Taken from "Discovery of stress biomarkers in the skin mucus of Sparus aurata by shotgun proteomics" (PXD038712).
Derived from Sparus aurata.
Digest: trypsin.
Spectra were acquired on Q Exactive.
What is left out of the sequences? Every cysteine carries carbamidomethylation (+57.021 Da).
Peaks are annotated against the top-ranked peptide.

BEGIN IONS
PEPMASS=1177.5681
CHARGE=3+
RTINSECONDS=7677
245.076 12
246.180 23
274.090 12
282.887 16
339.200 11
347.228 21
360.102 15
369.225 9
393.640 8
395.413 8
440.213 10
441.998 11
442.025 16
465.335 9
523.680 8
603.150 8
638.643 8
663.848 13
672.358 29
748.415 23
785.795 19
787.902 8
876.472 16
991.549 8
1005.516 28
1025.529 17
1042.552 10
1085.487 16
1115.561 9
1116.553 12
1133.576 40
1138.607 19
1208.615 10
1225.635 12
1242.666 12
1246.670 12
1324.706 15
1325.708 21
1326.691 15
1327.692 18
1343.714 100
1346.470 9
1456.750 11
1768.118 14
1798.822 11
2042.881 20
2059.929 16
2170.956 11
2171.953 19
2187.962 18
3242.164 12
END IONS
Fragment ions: y2 +KV = 246.180 | y3 +T = 347.228 | y7 = 748.415 | y8 +Q = 876.472 | y9 +E = 1005.516 | y10 +Q = 1133.576 | y11 +L = 1246.670 | y12 +P = 1343.714 | y12^2 = 672.358 | b9 = 1042.552 | b11 +LS = 1242.666 | b13 +VD = 1456.750 | b18 = 2059.929 | b19 +Q = 2187.962 | y10-H2O = 1115.561 | y10-NH3 = 1116.553 | y12-H2O = 1325.708 | y12-NH3 = 1326.691 | y12-NH3^2 = 663.848 | y19-H2O = 2171.953 | b4-H2O = 440.213 | b9-NH3 = 1025.529 | b10-NH3 = 1138.607 | b11-NH3 = 1225.635 | b12-NH3 = 1324.706 | b16-NH3 = 1798.822 | b18-NH3 = 2042.881 | b19-NH3 = 2170.956 | b19-H2O^2 = 1085.487 | int. DE = 245.076 | int. QPL = 339.200 | int. DDE = 360.102 | y12-NH3 M+1 = 1327.692
Leading candidate: QTLDSLRLDLSVDDEDEDQPLQEQTNSVTKV
Confidence: 0.90
Molecular formula: C146H240N40O61
Theoretical neutral mass: 3529.6908 Da
Mass error: -2.3 ppm
Backbone bonds with an ion: 12 of 30
Protein: Myosin tail domain-containing protein (LOC115593208, A0A671VLB5)
Protein's organism: Sparus aurata
Order not shown by the fragments: Q1-D9, L10-S11, V12-D13, D14-D18, T25-V28, K30-V31